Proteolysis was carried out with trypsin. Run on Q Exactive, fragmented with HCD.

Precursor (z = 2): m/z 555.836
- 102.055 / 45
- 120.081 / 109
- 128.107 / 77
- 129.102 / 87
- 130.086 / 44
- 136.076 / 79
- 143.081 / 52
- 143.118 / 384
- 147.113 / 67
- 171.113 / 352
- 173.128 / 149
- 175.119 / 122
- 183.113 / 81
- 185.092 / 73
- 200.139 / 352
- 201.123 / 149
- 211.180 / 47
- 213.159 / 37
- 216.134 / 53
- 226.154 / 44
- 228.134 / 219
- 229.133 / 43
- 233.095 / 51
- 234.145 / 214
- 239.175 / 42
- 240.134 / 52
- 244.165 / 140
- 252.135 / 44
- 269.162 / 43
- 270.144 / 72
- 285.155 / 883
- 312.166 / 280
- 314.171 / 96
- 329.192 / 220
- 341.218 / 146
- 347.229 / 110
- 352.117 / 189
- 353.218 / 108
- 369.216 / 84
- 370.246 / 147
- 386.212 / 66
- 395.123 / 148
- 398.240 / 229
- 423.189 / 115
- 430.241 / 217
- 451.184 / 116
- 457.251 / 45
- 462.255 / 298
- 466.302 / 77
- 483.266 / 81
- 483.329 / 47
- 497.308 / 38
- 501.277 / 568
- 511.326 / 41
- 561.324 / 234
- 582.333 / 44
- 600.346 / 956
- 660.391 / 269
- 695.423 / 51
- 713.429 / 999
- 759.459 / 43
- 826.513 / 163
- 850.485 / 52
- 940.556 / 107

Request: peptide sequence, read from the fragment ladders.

The precursor at m/z 555.836, charge 2+, has a neutral mass of 1109.657 Da.

y ions in order from the C-terminus, measured from water plus a proton (19.018):
y1 175.119: +156.101 = R
y3 329.192: +154.073 = a mass that would fit G + P
y4 430.241: +101.049 = T
y5 501.277: +71.036 = A
y6 600.346: +99.069 = V
y7 713.429: +113.083 = L/I
y8 826.513: +113.084 = L/I
y9 940.556: +114.043 = N
The whole peptide (MH+) lies 170.11 above the last y ion, matching a mass that would fit A + V, or G + L/I

From a start of one proton (1.007), the b ions read from the N-terminal end:
b2 171.113: +170.106 = a mass that would fit A + V, or G + L/I
b3 285.155: +114.042 = N
b4 398.240: +113.085 = L/I
b5 511.326: +113.086 = L/I

The steps fix <170.106>NLLVAT<154.073>R, where a mass stands for residues that they leave open. Each L may be isoleucine.

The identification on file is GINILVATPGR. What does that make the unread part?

GI weighs 170.106, for the gap of 170.106.
PG weighs 154.074, for the gap of 154.073.
The whole peptide comes to 1109.656 Da, against 1109.657 measured.

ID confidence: 99%
Peak annotations: 143.12 -> a2, 171.11 -> b2, 175.12 -> y1, 200.14 -> int(IN-CO), 213.16 -> int(LV), 228.13 -> int(IN), 252.14 -> int(ATP-H2O), 270.14 -> int(ATP), 285.16 -> b3, 312.17 -> y3-NH3, 329.19 -> y3, 341.22 -> int(INI), 369.22 -> int(VATP), 370.25 -> a4, 398.24 -> b4, 430.24 -> y4, 483.27 -> y5-H2O, 483.33 -> a5, 501.28 -> y5, 511.33 -> b5, 582.33 -> y6-H2O, 600.35 -> y6, 695.42 -> y7-H2O, 713.43 -> y7, 826.51 -> y8, 940.56 -> y9